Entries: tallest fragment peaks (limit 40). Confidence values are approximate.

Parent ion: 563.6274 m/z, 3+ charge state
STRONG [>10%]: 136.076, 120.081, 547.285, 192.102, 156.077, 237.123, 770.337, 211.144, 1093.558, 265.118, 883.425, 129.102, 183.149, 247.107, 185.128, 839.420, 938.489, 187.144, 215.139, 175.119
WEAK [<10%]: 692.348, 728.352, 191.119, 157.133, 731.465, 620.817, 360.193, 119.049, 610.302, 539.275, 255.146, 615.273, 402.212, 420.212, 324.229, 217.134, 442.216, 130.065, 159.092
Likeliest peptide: YTIAFPLIC(cam)AHFVH
Confidence in the match: confident
Modified residues: carbamidomethylation on C9
Chemical formula: C82H117N19O18S
Monoisotopic mass: 1687.8545 Da
Precursor mass error: +3.5 ppm
Cleavages seen: 10 of 13
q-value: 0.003
Observed mass: 1687.860 Da
Cleavage: one end was not made by the enzyme
Explained peaks: imm F 120.081, imm Y 136.076, y1 156.077, internal IA-CO 157.133, internal PL-CO 183.149, internal IA 185.128, internal TI-CO 187.144, internal PL 211.144, internal TI 215.139, a2 237.123, b2-H2O 247.107, y2 255.146, b2 265.118, internal PLI 324.229, b3-H2O 360.193, y3 402.212, y7²⁺ 442.216, y4 539.275, y9²⁺ 547.285, y5 610.302, y10²⁺ 620.817, y6 770.337, y7 883.425, y9 1093.558

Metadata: The sample was prepared from Mus musculus. Conditions of this sample: material: macrophages; treatment: interleukin-4; extract: K-ε-GG ubiquitin remnant peptide enrichment. Digest: trypsin. How were the spectra acquired? On Q Exactive, using HCD.